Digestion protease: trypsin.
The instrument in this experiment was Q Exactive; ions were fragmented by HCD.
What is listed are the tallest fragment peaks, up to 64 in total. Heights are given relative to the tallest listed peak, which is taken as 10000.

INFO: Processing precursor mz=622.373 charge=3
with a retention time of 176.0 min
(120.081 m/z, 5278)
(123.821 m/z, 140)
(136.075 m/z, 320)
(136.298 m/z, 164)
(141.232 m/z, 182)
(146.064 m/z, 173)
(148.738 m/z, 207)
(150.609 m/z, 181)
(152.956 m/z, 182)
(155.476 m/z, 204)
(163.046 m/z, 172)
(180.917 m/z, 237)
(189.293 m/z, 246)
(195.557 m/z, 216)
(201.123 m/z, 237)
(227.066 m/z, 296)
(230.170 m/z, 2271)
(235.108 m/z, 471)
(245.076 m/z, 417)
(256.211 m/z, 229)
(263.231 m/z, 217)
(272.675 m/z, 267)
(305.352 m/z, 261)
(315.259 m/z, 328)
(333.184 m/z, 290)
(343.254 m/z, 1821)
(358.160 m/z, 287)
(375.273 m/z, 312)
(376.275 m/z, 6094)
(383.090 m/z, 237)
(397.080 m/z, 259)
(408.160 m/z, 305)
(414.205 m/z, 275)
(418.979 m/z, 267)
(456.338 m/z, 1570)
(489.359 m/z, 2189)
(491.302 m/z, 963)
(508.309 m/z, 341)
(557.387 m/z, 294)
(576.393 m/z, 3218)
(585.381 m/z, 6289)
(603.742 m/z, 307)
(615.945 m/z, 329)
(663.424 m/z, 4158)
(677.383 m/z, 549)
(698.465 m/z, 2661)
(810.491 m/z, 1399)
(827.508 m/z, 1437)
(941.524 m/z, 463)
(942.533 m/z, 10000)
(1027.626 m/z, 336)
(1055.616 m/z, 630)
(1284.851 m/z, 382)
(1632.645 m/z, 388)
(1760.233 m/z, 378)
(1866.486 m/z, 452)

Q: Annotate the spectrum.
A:
| m/z | ion |
|---|---|
| 376.275 | y1 |
| 489.359 | y2 |
| 576.393 | y3 |
| 663.424 | y4 |
| 810.491 | y5 |
| 343.254 | b1 |
| 456.338 | b2 |
| 585.381 | b3 |
| 698.465 | b4 |
| 827.508 | b5 |
| 942.533 | b6 |
| 1055.616 | b7 |
| 315.259 | a1 |
| 557.387 | a3 |
| 1027.626 | a7 |
| 201.123 | internal SL |
| 227.066 | internal ED-H2O |
| 235.108 | internal FS |
| 245.076 | internal ED |
| 358.160 | internal IED |
| 120.081 | imm. F |
| 230.170 | intact tag |

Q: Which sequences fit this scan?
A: (tmt)-ILEIEDLFSSLK(tmt)
Chance of being right: 99%
Lower-ranked matches: none found

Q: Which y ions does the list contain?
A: y1, y2, y3, y4 and y5.

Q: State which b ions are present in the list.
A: b1, b2, b3, b4, b5, b6 and b7.